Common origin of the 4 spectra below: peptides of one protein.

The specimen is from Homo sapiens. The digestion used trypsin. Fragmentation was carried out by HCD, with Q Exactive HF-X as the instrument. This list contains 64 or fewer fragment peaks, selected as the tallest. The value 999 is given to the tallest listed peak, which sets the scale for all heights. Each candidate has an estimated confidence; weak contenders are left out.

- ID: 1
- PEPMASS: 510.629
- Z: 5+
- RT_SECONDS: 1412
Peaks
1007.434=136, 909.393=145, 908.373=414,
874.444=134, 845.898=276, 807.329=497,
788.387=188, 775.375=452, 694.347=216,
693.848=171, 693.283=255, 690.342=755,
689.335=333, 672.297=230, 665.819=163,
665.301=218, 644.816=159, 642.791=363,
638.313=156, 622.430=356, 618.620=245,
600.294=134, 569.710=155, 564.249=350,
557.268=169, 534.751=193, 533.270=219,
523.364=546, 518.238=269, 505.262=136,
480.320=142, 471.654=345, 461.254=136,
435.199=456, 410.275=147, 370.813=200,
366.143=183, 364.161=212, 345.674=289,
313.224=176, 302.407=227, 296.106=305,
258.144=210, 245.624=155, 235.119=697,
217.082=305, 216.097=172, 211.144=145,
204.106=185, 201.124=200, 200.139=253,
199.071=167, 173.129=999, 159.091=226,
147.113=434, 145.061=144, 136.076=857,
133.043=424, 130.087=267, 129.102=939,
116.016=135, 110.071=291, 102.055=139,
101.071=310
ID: PHEATC(cam)YDDGKTYHVGEQWQK (confidence 99%)
Peak assignments:
101.071  immonium Q
102.055  immonium E
110.071  immonium H
129.102  y1-H2O
130.087  y1-NH3
133.043  immonium C(cam)
136.076  immonium Y
147.113  y1
159.091  immonium W
235.119  b2
258.144  y2-NH3
364.161  b3
435.199  b4
461.254  y3
518.238  b5-H2O
618.620  y15^3+
638.313  y10^2+
693.848  y11-NH3^2+
694.347  y11-NH3^2+ isotope
775.375  y6
788.387  y13^2+
845.898  y14^2+
874.444  y7
1007.434  y16^2+

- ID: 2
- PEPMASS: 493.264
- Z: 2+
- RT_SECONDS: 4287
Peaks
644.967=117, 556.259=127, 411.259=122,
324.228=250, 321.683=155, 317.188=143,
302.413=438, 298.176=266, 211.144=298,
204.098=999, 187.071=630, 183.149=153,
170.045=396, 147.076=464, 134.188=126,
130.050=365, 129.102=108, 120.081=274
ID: EESPLLIGQ (confidence 99%)
Peak assignments:
130.050  y1-NH3
147.076  y1
183.149  int PL-CO
187.071  y2-NH3
204.098  y2
211.144  int PL
298.176  int SPL
317.188  y3
324.228  int PLL
411.259  int SPLL
556.259  b5

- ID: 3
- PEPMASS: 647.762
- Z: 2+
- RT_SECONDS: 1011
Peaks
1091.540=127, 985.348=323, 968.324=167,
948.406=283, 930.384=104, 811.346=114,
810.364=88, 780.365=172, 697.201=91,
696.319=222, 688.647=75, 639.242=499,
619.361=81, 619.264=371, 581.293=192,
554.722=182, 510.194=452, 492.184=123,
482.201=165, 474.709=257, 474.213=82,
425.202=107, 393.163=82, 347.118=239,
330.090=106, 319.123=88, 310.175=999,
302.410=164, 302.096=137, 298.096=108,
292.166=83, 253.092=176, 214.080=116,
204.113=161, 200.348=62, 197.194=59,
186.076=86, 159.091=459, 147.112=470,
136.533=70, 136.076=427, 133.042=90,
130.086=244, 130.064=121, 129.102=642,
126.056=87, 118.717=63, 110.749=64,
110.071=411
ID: WC(cam)HDN(deam)GVN(deam)YK (confidence 99%)
Peak assignments:
110.071  immonium H
129.102  y1-H2O
130.086  y1-NH3
133.042  immonium C(cam)
136.076  immonium Y
147.112  y1
159.091  immonium W
253.092  int HD
292.166  y2-H2O
298.096  int C(cam)H
310.175  y2
319.123  a2
347.118  b2
425.202  y3
474.709  y8^2+
554.722  y9^2+
581.293  y5
639.242  parent-NH3^2+
696.319  y6
697.201  b5-NH3
811.346  y7
948.406  y8
968.324  b8-NH3
985.348  b8

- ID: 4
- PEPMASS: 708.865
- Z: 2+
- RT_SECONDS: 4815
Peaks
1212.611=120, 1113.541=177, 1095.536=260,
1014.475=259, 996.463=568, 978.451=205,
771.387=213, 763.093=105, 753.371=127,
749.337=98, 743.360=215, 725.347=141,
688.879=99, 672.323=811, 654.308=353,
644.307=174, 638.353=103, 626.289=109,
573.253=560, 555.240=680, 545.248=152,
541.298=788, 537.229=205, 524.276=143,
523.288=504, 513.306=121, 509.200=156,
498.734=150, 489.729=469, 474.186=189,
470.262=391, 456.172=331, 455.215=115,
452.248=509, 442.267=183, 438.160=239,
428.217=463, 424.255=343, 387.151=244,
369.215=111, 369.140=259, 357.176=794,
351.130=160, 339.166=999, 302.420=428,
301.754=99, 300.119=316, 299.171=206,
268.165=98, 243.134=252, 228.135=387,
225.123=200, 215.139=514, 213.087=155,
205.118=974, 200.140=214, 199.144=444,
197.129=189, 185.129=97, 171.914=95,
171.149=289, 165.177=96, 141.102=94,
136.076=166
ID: EINLAPDSSSVVVS (confidence 99%)
Peak assignments:
171.149  int VV-CO
185.129  int LA
199.144  int VV
200.140  int IN-CO
205.118  y2
213.087  int PD
215.139  a2
225.123  b2-H2O
228.135  int IN
243.134  b2
299.171  int NLA
300.119  int PDS
339.166  b3-H2O
357.176  b3
387.151  int PDSS
442.267  a4
452.248  b4-H2O
470.262  b4
474.186  int PDSSS
513.306  a5
523.288  b5-H2O
524.276  b5-NH3
541.298  b5
573.253  int PDSSSV
638.353  b6
753.371  b7
996.463  b10-H2O
1014.475  b10
1095.536  b11-H2O
1113.541  b11
1212.611  b12

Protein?
Fibronectin (FN1, P02751).